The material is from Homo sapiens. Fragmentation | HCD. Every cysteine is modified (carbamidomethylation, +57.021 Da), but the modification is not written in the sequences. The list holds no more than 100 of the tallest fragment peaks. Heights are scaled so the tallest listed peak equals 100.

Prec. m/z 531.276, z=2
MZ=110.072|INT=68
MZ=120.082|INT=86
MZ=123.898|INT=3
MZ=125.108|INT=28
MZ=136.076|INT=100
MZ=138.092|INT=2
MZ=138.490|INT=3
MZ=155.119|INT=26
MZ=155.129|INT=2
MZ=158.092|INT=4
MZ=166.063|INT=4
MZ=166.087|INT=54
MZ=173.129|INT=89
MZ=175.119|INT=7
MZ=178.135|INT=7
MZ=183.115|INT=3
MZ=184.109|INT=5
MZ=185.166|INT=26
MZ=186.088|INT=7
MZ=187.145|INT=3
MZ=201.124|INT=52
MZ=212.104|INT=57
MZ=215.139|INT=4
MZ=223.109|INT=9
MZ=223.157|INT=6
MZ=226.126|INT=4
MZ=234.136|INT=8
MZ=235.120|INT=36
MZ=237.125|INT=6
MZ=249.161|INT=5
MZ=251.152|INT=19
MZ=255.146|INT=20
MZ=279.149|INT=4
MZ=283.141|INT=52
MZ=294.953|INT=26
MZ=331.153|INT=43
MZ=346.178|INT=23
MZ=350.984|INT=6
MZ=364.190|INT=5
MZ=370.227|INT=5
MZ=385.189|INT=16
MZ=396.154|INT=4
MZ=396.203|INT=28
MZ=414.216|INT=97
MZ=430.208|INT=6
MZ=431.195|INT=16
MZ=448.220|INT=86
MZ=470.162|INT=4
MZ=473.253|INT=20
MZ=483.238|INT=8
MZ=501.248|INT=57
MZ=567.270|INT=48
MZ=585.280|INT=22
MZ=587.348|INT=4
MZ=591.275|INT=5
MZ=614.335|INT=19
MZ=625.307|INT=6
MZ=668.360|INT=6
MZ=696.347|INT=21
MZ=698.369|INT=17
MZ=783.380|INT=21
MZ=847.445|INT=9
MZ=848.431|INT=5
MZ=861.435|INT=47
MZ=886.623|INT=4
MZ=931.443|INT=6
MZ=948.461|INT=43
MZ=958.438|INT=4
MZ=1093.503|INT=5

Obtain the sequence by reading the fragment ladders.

The neutral mass calculated from the precursor m/z 531.276 and charge 2+ is 1060.537 Da.

The y series goes from the C-terminus, and its starting value is water plus a proton (19.018):
y1 166.087: +147.069 = F
y2 237.125: +71.038 = A
y4 448.220: +211.095 = maybe N + P; order not shown
y5 585.280: +137.060 = H
y6 698.369: +113.089 = L/I
y7 861.435: +163.066 = Y
y8 948.461: +87.026 = S
Intact peptide (MH+) less the final y ion: 113.08 = L/I

b ladder, read from the N-terminal end, beginning with a proton (1.007):
b2 201.124: +200.117 = maybe L/I + S, or T + V; order not shown
b3 364.190: +163.066 = Y
b5 614.335: +250.145 = maybe H + L/I; order not shown

The steps fix LSYLH{211.095}AF, where a mass stands for residues that they leave open. Read L as L or I.

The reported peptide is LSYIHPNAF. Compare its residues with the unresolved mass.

211.095 Da is PN, whose residues add up to 211.096.
The whole peptide comes to 1060.534 Da, against 1060.537 measured.

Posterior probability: 0.99
Ions assigned:
136.076 immonium Y
414.216 int(YIH)
173.129 a2
448.220 y4
120.082 immonium F
110.072 immonium H
501.248 int(SYIH)
212.104 int(PN)
166.087 y1
283.141 int(PNA)
201.124 b2
861.435 y7
948.461 y8
235.120 int(HP)
346.178 b3-18
585.280 y5
251.152 int(IH)
614.335 b5
698.369 y6
431.195 y4-17
186.088 int(NA)
931.443 y8-17
237.125 y2
223.157 int(IH-28)
430.208 y4-18
364.190 b3
184.109 int(PN-28)
158.092 int(NA-28)
183.115 b2-18